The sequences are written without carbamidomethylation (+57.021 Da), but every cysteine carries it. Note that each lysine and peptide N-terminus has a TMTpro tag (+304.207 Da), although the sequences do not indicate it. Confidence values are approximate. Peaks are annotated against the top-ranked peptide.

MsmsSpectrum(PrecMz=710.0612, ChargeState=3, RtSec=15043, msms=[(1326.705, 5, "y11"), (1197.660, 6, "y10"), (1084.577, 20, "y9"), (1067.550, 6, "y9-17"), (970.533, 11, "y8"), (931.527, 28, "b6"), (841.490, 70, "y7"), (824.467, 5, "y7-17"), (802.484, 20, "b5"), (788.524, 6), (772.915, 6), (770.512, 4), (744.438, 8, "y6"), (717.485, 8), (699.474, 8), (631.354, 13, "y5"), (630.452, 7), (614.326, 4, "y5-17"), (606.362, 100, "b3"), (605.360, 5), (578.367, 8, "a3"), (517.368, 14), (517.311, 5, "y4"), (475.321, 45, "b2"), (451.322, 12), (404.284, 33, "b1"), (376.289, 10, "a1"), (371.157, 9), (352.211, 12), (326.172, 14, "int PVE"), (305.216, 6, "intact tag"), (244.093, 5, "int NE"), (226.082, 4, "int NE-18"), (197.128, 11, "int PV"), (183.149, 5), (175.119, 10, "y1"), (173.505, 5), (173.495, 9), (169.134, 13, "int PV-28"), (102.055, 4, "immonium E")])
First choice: VAMPVELNEPLNTLQR, probability 99%
Precursor mass error: -3.0 ppm
Cleavages seen: 12 of 15
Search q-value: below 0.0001
Stretches of unproven order: P4-V5, T13-Q15

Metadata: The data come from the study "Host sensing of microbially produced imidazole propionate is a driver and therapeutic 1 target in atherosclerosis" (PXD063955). Taxon: Mus musculus. Proteolytic enzyme: trypsin. Run on Orbitrap Fusion, fragmented with HCD.